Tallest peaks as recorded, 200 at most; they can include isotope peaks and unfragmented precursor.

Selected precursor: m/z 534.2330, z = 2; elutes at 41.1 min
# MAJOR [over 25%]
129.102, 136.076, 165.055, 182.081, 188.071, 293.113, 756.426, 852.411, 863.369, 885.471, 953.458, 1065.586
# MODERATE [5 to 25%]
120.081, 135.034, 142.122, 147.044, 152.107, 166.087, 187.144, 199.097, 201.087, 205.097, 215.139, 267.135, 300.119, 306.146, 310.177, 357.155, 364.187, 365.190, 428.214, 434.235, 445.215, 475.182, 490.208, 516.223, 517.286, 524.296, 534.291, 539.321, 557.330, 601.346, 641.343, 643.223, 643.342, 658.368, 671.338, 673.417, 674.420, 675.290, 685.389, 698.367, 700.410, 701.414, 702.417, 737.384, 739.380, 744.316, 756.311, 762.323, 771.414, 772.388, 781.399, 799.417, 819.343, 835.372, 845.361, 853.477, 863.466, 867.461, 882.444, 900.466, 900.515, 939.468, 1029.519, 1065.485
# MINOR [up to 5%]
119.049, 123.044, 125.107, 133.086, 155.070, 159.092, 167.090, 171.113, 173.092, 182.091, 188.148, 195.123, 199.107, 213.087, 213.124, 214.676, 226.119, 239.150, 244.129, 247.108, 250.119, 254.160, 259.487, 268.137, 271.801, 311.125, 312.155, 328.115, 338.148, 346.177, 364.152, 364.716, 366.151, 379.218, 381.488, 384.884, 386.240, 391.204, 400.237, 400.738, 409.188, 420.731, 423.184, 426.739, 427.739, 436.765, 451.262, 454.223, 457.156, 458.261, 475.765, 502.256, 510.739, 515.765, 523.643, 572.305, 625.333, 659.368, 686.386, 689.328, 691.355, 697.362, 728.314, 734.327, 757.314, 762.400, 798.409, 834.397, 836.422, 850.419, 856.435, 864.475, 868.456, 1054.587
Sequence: RSMDQGSTW
Confidence: high, 90%
Not ruled out: none
Modifications: none | Calculated mass: 1066.4502 Da | Precursor error: +1.2 ppm | Share of listed intensity explained: 10% | Backbone bonds with an ion: 4 of 8 | Precursor neutral mass: 1066.451 Da
Peak labels:
159.092 imm(W)
205.097 y1
306.146 y2
338.148 b6(2+)
423.184 b8-18(2+)
490.208 b4
675.290 b6
734.327 a7
744.316 b7-18
762.323 b7
835.372 a8
845.361 b8-18
863.369 b8

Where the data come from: The specimen is from Homo sapiens. Experimental condition: material: primary tumor tissue (colon); clinical group: colorectal adenocarcinoma; extract: HLA class I peptides (W6/32 immunoprecipitation). Undigested sample; no protease applied. Measured on Orbitrap Ascend.